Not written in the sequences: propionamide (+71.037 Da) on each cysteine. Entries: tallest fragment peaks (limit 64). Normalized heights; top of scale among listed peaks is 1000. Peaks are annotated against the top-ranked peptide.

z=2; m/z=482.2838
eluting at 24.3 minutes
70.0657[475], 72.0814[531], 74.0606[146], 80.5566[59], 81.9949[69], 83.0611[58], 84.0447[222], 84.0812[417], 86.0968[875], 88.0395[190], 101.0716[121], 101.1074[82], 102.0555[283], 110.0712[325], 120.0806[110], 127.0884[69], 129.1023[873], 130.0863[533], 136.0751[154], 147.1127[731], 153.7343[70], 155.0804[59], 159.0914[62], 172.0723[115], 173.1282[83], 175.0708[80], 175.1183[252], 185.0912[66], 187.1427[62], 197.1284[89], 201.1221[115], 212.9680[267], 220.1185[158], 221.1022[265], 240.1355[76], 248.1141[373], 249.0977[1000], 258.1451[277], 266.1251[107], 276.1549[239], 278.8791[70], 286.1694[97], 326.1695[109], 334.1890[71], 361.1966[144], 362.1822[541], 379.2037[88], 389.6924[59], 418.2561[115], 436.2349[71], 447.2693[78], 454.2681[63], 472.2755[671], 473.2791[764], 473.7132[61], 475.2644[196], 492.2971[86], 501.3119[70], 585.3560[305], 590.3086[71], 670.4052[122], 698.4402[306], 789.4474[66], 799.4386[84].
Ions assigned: 147.1127 -> y1 +K, 276.1549 -> y2 +E, 472.2755 -> y4 +PV, 585.3560 -> y5 +L, 698.4402 -> y6 +I, 418.2561 -> y7++ +H, 266.1251 -> b2 +QH, 379.2037 -> b3 +I, 492.2971 -> b4 +L, 129.1023 -> y1-H2O, 130.0863 -> y1-NH3, 258.1451 -> y2-H2O, 454.2681 -> y4-H2O, 248.1141 -> b2-H2O, 249.0977 -> b2-NH3, 361.1966 -> b3-H2O, 362.1822 -> b3-NH3, 475.2644 -> b4-NH3, 286.1694 -> b5-H2O++, 670.4052 -> b6-H2O, 799.4386 -> b7-H2O, 101.0716 -> a1, 473.2791 -> precursor-H2O++, 197.1284 -> int(PV), 326.1695 -> int(PVE), 70.0657 -> imm(P), 72.0814 -> imm(V), 84.0447 -> imm(E-H2O), 84.0812 -> imm(K-NH3), 86.0968 -> imm(L/I), 101.1074 -> imm(K), 102.0555 -> imm(E), 110.0712 -> imm(H)
Rank 1: QHILPVEK
Confidence: 99%
Modifications: none
Monoisotopic mass: 962.5549 Da
Matched intensity: 78%
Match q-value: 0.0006
Organism: Bos taurus
Precursor neutral mass: 962.553 Da
Residues whose order the peaks leave open: P5-V6

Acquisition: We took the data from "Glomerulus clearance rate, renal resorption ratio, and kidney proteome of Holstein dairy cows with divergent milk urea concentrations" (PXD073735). The sample derives from Bos taurus. Sample conditions: strain: German Holstein; material: kidney cortex and medulla; medium: total mixed ration, 15% crude protein. Proteins were digested with trypsin. Instrument: Q Exactive HF.